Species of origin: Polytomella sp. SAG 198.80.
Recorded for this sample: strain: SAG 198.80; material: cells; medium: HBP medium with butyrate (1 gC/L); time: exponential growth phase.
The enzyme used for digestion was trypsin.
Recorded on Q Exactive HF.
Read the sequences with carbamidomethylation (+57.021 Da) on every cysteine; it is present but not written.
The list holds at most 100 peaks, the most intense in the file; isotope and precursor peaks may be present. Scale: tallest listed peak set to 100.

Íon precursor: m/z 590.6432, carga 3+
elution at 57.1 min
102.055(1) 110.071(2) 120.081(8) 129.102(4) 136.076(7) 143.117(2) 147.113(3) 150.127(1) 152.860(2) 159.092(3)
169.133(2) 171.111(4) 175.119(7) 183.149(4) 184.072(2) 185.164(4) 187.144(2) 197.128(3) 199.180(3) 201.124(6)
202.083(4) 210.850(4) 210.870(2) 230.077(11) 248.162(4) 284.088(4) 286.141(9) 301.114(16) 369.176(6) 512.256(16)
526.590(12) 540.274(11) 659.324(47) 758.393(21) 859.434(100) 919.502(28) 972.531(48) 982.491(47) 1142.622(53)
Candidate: NDAVLDGLLTVFHAER
Reliability: 0.99
Alternatives: -
Molecular formula: C78H124N22O25 | Precursor mass error: -1.7 ppm | Intensity explained: 70% | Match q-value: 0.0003
Peaks accounted for: Imm-E at 102.055, Imm-H at 110.071, Imm-F at 120.081, int. AV-CO at 143.117, int. AV at 171.111, y1 at 175.119, int. TV at 201.124, a2 at 202.083, b2 at 230.077, b3-NH3 at 284.088, int. DAV at 286.141, b3 at 301.114, y4 at 512.256, y5 at 659.324, y6 at 758.393, y7 at 859.434, y8 at 972.531, y10 at 1142.622